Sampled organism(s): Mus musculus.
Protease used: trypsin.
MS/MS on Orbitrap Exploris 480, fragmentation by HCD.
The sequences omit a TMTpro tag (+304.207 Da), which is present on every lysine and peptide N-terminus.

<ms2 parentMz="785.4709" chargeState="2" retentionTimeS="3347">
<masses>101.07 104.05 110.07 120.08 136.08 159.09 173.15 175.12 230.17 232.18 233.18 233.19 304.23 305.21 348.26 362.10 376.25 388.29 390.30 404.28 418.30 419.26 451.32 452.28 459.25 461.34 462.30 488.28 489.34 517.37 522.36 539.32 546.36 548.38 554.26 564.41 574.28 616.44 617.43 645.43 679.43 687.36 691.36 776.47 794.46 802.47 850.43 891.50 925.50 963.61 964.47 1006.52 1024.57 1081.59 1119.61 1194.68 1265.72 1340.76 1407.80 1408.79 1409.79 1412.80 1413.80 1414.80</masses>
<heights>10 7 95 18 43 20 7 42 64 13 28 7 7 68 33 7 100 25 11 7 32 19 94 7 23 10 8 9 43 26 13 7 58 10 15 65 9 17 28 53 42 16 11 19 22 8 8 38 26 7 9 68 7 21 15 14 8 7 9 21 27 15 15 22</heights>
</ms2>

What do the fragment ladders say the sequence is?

A neutral mass of 1568.927 Da follows from the precursor at m/z 785.4709 with charge 2+.

y series, reading in from the C-terminus, initial value water plus a proton (19.018):
y1 451.32: +432.30 = K(+304.21)
y2 564.41: +113.09 = L/I
y3 679.43: +115.02 = D
y4 794.46: +115.03 = D
y5 925.50: +131.04 = M
y6 1024.57: +99.07 = V
y7 1081.59: +57.02 = G
y8 1194.68: +113.09 = L/I
MH+ exceeds the last y ion by 375.25, corresponding to A with the terminal +304.21

b series (read from the N-terminus; start 1.007, a proton):
b1 376.25: +375.24 = A with the terminal +304.21
b2 489.34: +113.09 = L/I
b3 546.36: +57.02 = G
b4 645.43: +99.07 = V
b5 776.47: +131.04 = M
b6 891.50: +115.03 = D
b7 1006.52: +115.02 = D
b8 1119.61: +113.09 = L/I
The gap from the last b ion to the whole peptide (MH+, less water) is 432.31, which corresponds to K(+304.21)

Record: peptide ALGVMDDLK, matched; mass 1568.909 Da, calculated. The ladders do not distinguish L from I.

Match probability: 90%
Interpreted peaks:
b1 376.25
y1 451.32
tag ion 305.21
b7 1006.52
y2 564.41
b3 546.36
b4 645.43
b2 489.34
y3 679.43
b6 891.50
a1 348.26
a4 617.43
y5 925.50
y4 794.46
y7 1081.59
b5 776.47
b8 1119.61
y8 1194.68
a2 461.34
immonium M 104.05
int(MDD) 362.10
y6 1024.57